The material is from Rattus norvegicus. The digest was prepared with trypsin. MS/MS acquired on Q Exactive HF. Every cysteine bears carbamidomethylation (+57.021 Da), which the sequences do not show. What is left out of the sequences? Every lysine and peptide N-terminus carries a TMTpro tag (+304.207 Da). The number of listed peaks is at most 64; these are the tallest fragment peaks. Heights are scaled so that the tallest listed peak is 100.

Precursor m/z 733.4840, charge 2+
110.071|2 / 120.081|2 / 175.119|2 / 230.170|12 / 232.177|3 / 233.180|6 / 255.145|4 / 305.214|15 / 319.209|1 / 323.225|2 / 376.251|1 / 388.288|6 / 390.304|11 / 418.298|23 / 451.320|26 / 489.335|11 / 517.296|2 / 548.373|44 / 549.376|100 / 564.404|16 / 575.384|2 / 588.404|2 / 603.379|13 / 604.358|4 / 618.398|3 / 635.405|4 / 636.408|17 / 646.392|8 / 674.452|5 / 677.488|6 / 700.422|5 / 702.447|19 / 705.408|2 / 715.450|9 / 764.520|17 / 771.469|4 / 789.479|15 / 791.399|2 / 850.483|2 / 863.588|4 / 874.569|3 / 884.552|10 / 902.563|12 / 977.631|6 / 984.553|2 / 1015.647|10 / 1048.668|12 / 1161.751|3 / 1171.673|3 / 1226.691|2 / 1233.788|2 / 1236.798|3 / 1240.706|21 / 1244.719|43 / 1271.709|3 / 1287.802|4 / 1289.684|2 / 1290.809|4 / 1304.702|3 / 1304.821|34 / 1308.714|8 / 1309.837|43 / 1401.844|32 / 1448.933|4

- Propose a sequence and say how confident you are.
  IANVSILK
How sure: high

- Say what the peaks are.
  451.320	y1+
564.404	y2+
677.488	y3+
764.520	y4+
863.588	y5+
977.631	y6+
1048.668	y7+
418.298	b1+
489.335	b2+
603.379	b3+
702.447	b4+
789.479	b5+
902.563	b6+
1015.647	b7+
771.469	b5-H2O+
884.552	b6-H2O+
390.304	a1+
575.384	a3+
674.452	a4+
874.569	a6+
305.214	intact tag

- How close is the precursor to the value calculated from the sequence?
  A theoretical m/z of 733.4835 puts the error at +0.6 ppm.

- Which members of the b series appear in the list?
  b1, b2, b3, b4, b5, b6 and b7.